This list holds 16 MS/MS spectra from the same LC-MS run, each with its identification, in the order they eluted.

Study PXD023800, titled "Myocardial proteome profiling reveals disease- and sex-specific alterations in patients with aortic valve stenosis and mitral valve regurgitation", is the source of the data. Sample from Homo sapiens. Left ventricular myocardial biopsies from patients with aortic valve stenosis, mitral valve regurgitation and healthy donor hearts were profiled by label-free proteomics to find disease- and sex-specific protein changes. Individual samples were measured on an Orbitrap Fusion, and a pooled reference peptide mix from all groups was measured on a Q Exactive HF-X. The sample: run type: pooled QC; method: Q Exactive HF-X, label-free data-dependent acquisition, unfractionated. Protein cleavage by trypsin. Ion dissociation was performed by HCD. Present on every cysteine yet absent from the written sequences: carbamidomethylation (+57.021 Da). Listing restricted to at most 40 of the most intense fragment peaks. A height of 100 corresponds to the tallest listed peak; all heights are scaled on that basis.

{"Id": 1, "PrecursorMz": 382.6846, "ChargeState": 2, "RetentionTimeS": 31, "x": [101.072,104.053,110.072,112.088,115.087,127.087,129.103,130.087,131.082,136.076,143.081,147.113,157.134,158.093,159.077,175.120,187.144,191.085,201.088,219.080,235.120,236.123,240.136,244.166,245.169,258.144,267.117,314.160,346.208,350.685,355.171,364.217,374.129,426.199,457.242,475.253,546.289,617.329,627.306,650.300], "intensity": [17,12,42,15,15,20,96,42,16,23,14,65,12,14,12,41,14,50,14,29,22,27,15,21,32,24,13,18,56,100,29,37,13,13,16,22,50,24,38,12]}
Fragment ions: {"147.113": "y1+ +K", "346.208": "y3+ +AQ", "475.253": "y4+ +E", "546.289": "y5+ +A", "617.329": "y6+ +A", "219.080": "b2+ +M(+15.99)A", "129.103": "y1-H2O+", "130.087": "y1-NH3+", "258.144": "y2-NH3+", "457.242": "y4-H2O+", "426.199": "b5-CH4SO+", "191.085": "a2+", "350.685": "p-CH4SO++", "101.072": "imm(Q)", "104.053": "imm(M)"}
Putative peptide: M(+15.99)AAEAQK 0.99
Chemical formula: C30H53N9O12S
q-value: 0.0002
Measured neutral mass: 763.355 Da
Stretches of unproven order: A5-Q6

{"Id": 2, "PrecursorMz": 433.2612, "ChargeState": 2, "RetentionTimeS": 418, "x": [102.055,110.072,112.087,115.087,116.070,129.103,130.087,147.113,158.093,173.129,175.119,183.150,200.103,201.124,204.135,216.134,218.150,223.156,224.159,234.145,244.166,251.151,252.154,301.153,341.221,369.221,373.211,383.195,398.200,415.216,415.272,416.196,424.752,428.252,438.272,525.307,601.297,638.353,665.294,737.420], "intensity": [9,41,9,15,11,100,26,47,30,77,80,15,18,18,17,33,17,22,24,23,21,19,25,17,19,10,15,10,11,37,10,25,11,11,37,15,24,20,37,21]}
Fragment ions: {"147.113": "y1+ +K", "244.166": "y2+ +P", "341.221": "y3+ +P", "438.272": "y4+ +P", "638.353": "y6+ +EA", "737.420": "y7+ +V", "428.252": "b4+", "525.307": "b5+ +P", "129.103": "y1-H2O+", "130.087": "y1-NH3+", "424.752": "p-NH3++", "102.055": "imm(E)"}
Putative peptide: KVEAPPPK 0.99
Chemical formula: C40H68N10O11
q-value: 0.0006
Measured neutral mass: 864.508 Da
Stretches of unproven order: E3-A4

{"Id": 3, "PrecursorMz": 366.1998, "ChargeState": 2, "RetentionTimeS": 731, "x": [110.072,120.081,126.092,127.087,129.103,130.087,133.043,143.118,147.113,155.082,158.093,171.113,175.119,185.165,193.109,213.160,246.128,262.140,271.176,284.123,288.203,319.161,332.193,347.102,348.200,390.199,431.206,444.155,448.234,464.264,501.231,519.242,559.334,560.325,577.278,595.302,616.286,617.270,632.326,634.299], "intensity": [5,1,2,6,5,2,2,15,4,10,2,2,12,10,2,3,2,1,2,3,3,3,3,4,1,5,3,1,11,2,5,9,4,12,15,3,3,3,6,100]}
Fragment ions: {"147.113": "y1+ +K", "262.140": "y2+ +D", "319.161": "y3+ +G", "390.199": "y4+ +A", "519.242": "y5+ +E", "632.326": "y6+ +L", "213.160": "b2+ +VL", "129.103": "y1-H2O+", "130.087": "y1-NH3+", "501.231": "y5-H2O+", "185.165": "a2+"}
Putative peptide: VLEAGDK 0.99
Chemical formula: C31H54N8O12
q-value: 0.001
Measured neutral mass: 730.385 Da
Stretches of unproven order: none

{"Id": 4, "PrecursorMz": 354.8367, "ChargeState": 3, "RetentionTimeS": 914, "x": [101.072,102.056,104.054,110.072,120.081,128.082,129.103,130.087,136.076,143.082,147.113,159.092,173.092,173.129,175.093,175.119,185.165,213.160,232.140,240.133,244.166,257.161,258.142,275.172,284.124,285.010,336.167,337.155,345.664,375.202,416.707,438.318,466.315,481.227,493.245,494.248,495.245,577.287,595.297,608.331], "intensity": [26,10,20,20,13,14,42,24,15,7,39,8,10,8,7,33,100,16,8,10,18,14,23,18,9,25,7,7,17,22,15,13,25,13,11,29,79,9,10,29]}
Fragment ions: {"175.119": "y1+ +R", "232.140": "y2+ +G", "416.707": "y6++", "481.227": "y7++ +E", "102.056": "imm(E)", "159.092": "imm(W)"}
Putative peptide: TEERWEGR 0.90
Chemical formula: C44H67N15O16
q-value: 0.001
Measured neutral mass: 1061.488 Da
Stretches of unproven order: E3-E6

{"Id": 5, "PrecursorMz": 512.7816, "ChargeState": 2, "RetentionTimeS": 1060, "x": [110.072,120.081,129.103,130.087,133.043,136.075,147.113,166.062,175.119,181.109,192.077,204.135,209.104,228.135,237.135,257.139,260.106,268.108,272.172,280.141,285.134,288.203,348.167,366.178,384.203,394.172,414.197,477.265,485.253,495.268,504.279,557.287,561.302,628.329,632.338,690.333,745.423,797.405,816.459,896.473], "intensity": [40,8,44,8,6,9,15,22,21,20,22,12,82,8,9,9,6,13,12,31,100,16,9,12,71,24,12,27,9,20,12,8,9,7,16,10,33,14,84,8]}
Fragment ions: {"175.119": "y1+ +R", "288.203": "y2+ +L", "504.279": "y4+ +SE", "632.338": "y5+ +Q", "745.423": "y6+ +L", "816.459": "y7+ +A", "477.265": "y8++ +H", "209.104": "b2+ +AH", "280.141": "b3+ +A", "181.109": "a2+", "110.072": "imm(H)"}
Putative peptide: AHALQSELR 0.99
Chemical formula: C43H73N15O14
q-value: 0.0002
Measured neutral mass: 1023.549 Da
Stretches of unproven order: S6-E7

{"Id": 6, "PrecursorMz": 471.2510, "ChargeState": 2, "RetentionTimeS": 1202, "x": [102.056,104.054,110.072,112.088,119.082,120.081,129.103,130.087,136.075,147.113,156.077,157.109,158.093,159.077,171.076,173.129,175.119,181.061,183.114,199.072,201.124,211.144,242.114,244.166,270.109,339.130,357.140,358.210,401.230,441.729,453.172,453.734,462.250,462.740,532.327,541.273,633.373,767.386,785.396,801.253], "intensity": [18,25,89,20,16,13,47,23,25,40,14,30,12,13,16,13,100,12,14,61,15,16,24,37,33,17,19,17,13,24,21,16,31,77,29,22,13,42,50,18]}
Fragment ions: {"175.119": "y1+ +R", "541.273": "y5+", "785.396": "y7+ +PF", "401.230": "b3+ +RPF", "767.386": "b7+", "157.109": "y1-H2O+", "158.093": "y1-NH3+", "462.250": "p-H2O++", "462.740": "p-NH3++", "270.109": "internal-PGD", "112.088": "imm(R-NH3)", "120.081": "imm(F)"}
Putative peptide: RPFPPGDR 0.90
Chemical formula: C42H64N14O11
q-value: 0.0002
Measured neutral mass: 940.487 Da
Stretches of unproven order: P2-F3, P4-D7

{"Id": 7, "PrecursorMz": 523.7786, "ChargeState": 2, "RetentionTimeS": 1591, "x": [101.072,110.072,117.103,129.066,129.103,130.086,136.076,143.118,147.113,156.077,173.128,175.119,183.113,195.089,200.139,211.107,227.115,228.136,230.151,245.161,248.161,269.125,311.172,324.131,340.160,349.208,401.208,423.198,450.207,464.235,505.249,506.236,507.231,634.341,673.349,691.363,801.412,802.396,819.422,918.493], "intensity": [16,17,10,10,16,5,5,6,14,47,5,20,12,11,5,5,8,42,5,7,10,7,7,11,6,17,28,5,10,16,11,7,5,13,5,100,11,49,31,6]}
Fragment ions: {"147.113": "y1+ +K", "248.161": "y2+ +T", "349.208": "y3+ +T", "464.235": "y4+ +D", "634.341": "y6+ +GL", "691.363": "y7+ +G", "819.422": "y8+ +Q", "918.493": "y9+ +V", "129.066": "b2+ +GA", "228.136": "b3+ +V", "129.103": "y1-H2O+", "130.086": "y1-NH3+", "230.151": "y2-H2O+", "673.349": "y7-H2O+", "801.412": "y8-H2O+", "802.396": "y8-NH3+", "401.208": "y8-H2O++", "101.072": "a2+", "200.139": "a3+"}
Putative peptide: GAVQGGLDTTK 0.99
Chemical formula: C43H75N13O17
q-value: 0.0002
Measured neutral mass: 1045.543 Da
Stretches of unproven order: G1-A2, G6-L7

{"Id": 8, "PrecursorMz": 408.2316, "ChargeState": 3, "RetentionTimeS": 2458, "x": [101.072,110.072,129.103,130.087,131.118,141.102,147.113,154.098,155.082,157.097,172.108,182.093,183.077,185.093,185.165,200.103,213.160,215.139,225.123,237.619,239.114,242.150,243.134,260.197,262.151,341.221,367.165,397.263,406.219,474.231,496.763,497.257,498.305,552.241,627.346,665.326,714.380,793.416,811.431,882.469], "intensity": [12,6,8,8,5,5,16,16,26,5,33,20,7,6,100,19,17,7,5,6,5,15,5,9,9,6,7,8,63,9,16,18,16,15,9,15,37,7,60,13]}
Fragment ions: {"147.113": "y1+ +K", "260.197": "y2+ +I", "498.305": "y4+ +TH", "627.346": "y5+ +E", "714.380": "y6+ +S", "811.431": "y7+ +P", "406.219": "y7++", "882.469": "y8+ +A", "213.160": "b2+ +VI", "341.221": "b3+ +Q", "129.103": "y1-H2O+", "130.087": "y1-NH3+", "793.416": "y7-H2O+", "496.763": "y9-H2O++", "497.257": "y9-NH3++", "185.165": "a2+", "157.097": "internal-PS-CO", "172.108": "internal-QA-CO", "185.093": "internal-PS", "200.103": "internal-QA", "239.114": "internal-TH", "242.150": "internal-IQ", "552.241": "internal-PSETH", "665.326": "internal-PSETHI", "101.072": "imm(Q)", "110.072": "imm(H)"}
Putative peptide: VIQAPSETHIK 0.99
Chemical formula: C54H91N15O17
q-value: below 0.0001
Measured neutral mass: 1221.673 Da
Stretches of unproven order: V1-I2, T8-H9

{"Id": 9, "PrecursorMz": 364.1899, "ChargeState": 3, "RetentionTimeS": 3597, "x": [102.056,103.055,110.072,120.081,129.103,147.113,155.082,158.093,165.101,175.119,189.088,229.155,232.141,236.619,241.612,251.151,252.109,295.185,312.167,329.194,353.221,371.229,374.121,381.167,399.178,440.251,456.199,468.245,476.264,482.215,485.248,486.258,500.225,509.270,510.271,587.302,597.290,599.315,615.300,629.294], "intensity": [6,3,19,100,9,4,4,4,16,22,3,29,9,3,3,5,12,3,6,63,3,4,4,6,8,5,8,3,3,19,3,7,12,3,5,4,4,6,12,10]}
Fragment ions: {"175.119": "y1+ +R", "232.141": "y2+ +G", "329.194": "y3+ +P", "165.101": "y3++", "476.264": "y4+ +F", "371.229": "b3+ +KLE", "486.258": "b4+ +D", "615.300": "b5+ +E", "158.093": "y1-NH3+", "312.167": "y3-NH3+", "353.221": "b3-H2O+", "468.245": "b4-H2O+", "597.290": "b5-H2O+", "587.302": "a5+", "155.082": "internal-PG", "374.121": "internal-EDE", "102.056": "imm(E)", "120.081": "imm(F)"}
Putative peptide: KLEDEFPGR 0.99
Chemical formula: C48H75N13O16
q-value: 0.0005
Measured neutral mass: 1089.548 Da
Stretches of unproven order: K1-E3

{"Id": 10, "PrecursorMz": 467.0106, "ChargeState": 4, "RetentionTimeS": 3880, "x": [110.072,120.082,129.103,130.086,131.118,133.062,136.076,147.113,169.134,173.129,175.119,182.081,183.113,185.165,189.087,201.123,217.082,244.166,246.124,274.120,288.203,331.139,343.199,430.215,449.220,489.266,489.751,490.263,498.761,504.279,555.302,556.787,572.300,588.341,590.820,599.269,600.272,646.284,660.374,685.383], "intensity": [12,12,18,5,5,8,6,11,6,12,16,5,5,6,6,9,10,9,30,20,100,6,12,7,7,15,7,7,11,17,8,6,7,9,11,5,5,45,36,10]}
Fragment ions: {"147.113": "y1+ +K", "244.166": "y2+ +P", "489.266": "y5+ +ASS", "588.341": "y6+ +V", "685.383": "y7+ +P", "343.199": "b3+ +KVD", "498.761": "b10++", "555.302": "b11++ +L", "590.820": "b12++ +A", "129.103": "y1-H2O+", "130.086": "y1-NH3+", "489.751": "b10-H2O++", "110.072": "imm(H)"}
Putative peptide: KVDGISHTSALAPVASSPK 0.90
Chemical formula: C81H137N23O27
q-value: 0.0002
Measured neutral mass: 1864.013 Da
Stretches of unproven order: K1-D3, G4-A10, A15-S17

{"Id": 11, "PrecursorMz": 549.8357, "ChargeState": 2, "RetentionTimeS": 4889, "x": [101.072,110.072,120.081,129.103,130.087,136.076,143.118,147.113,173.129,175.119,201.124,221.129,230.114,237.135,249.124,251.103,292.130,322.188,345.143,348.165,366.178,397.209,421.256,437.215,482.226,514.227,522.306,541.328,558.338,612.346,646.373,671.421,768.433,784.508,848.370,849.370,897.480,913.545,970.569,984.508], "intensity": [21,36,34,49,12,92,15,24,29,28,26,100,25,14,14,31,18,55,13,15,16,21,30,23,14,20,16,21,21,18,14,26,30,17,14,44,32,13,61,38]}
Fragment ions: {"175.119": "y1+ +R", "558.338": "y5+", "671.421": "y6+ +L", "784.508": "y7+ +L", "913.545": "y8+ +E", "970.569": "y9+ +G", "101.072": "imm(Q)"}
Putative peptide: KGELLQALAR 0.99
Chemical formula: C48H87N15O14
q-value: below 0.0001
Measured neutral mass: 1097.657 Da
Stretches of unproven order: Q6-A9

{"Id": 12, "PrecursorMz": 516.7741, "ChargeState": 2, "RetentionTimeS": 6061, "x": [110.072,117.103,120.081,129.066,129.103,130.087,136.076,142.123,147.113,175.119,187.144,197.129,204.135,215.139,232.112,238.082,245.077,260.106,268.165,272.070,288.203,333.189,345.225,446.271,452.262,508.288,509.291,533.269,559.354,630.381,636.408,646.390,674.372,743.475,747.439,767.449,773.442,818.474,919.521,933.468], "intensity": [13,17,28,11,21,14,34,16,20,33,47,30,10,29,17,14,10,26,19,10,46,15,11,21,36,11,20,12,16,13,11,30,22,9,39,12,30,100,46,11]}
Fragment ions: {"147.113": "y1+ +K", "204.135": "y2+ +G", "674.372": "y6+", "773.442": "y7+ +V", "933.468": "y8+ +C", "260.106": "b2+ +VC", "129.103": "y1-H2O+", "130.087": "y1-NH3+", "232.112": "a2+"}
Putative peptide: VCVIDEIGK 0.99
Chemical formula: C44H77N11O15S
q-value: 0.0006
Measured neutral mass: 1031.534 Da
Stretches of unproven order: I4-I7

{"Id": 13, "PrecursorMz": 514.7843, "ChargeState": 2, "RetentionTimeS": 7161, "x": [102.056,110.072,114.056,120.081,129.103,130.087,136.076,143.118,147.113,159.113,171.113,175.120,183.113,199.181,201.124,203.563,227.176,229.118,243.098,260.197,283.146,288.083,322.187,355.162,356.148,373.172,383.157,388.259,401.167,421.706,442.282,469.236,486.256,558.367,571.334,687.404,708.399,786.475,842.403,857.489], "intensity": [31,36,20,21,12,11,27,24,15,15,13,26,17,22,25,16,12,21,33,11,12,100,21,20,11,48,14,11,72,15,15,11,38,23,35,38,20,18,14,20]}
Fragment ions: {"147.113": "y1+ +K", "260.197": "y2+ +L", "388.259": "y3+ +Q", "558.367": "y5+ +AV", "687.404": "y6+ +E", "786.475": "y7+ +V", "114.056": "b1+ +(+42.01)-A", "243.098": "b2+ +E", "129.103": "y1-H2O+", "130.087": "y1-NH3+", "102.056": "imm(E)"}
Putative peptide: (+42.01)-AEVEAVQLK 0.99
Chemical formula: C45H77N11O16
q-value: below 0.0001
Measured neutral mass: 1027.554 Da
Stretches of unproven order: A5-V6

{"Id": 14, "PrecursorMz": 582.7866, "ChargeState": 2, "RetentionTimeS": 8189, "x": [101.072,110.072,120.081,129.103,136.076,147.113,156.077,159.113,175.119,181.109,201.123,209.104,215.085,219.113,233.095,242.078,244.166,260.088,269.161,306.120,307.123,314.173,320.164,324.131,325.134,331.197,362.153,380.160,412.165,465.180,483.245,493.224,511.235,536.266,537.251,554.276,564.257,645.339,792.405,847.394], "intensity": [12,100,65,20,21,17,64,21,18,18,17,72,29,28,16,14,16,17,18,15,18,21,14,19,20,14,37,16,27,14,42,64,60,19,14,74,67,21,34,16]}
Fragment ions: {"147.113": "y1+ +K", "244.166": "y2+ +P", "331.197": "y3+ +S", "645.339": "y5+ +WQ", "792.405": "y6+ +F", "260.088": "b3+ +DGS", "129.103": "y1-H2O+", "314.173": "y3-NH3+", "242.078": "b3-H2O+", "101.072": "imm(Q)", "120.081": "imm(F)"}
Putative peptide: DGSLFWQSPK 0.99
Chemical formula: C54H77N13O16
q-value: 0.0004
Measured neutral mass: 1163.559 Da
Stretches of unproven order: D1-S3, W6-Q7

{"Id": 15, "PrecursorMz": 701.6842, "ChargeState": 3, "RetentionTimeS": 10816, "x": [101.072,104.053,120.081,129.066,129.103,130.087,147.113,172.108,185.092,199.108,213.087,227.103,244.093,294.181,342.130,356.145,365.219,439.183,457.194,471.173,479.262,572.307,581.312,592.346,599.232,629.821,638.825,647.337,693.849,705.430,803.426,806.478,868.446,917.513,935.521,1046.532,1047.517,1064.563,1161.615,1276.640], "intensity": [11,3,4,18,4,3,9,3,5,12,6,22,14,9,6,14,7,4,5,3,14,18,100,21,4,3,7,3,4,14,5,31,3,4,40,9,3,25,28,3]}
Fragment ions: {"147.113": "y1+ +K", "647.337": "y6+", "803.426": "y8+ +GV", "1046.532": "y10+ +NE", "1276.640": "y12+ +MV", "638.825": "y12++", "129.103": "y1-H2O+", "130.087": "y1-NH3+", "629.821": "y12-H2O++", "693.849": "y13-H2O++", "101.072": "imm(Q)", "104.053": "imm(M)"}
Putative peptide: SAQALVEQMVNEGVNADSIK 0.90
Chemical formula: C87H147N25O33S
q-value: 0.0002
Measured neutral mass: 2102.031 Da
Stretches of unproven order: S1-Q8, M9-V10, N11-E12, G13-V14, N15-I19

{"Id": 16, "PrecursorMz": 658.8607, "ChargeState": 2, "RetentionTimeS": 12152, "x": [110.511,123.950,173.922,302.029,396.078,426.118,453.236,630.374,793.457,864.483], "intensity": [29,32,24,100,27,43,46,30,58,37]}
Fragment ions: {"630.374": "y5+", "793.457": "y6+ +Y", "864.483": "y7+ +A", "453.236": "b4+"}
Putative peptide: (-17.03)-QDLLAYLEQIK 0.90
Chemical formula: C61H97N13O19
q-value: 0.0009
Measured neutral mass: 1315.707 Da
Stretches of unproven order: Q1-L4, L7-K11